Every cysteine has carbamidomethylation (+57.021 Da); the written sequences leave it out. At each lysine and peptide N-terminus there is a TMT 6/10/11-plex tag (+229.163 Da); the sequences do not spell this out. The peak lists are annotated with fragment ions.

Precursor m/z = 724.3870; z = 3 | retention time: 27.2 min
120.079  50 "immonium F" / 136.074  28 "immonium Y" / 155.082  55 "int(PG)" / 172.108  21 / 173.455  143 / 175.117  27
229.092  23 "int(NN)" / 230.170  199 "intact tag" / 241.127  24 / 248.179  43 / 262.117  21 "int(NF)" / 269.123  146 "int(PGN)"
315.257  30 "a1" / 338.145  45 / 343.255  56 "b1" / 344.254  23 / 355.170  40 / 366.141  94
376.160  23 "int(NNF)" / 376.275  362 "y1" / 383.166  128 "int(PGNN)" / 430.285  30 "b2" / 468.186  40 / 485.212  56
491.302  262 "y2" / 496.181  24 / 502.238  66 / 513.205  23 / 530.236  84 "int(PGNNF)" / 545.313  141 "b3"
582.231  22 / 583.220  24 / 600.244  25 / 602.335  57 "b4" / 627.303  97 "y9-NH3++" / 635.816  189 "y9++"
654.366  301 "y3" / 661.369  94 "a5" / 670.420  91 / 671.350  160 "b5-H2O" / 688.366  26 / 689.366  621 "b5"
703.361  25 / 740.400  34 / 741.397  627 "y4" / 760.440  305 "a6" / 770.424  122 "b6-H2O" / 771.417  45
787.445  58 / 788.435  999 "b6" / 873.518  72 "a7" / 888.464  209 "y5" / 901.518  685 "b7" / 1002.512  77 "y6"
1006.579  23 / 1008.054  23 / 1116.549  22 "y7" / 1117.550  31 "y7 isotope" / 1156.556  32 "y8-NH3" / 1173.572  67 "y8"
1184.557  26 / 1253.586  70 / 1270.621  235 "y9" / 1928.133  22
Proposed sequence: LSDGSVIPGNNFSYDK
Assignment confidence: firm, 99%
Chemical formula: C91[13C]8H153N21[15N]2O31 | Mass error: +3.7 ppm | Bond coverage: 15 of 15 | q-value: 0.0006 | Neutral mass: 2170.139 Da | Residues whose order the peaks leave open: none

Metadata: Derived from Arabidopsis thaliana. Liquid nitrogen grinding, urea lysis, TCA precipitation, trypsin digestion, TMT 6-plex labelling, high pH RP-HPLC into 18 fractions, nanoLC-MS/MS on Q Exactive with EASY-nLC 1000. Experimental condition: material: seedling. Proteolysis was carried out with trypsin. Instrument = Q Exactive; fragmentation = HCD.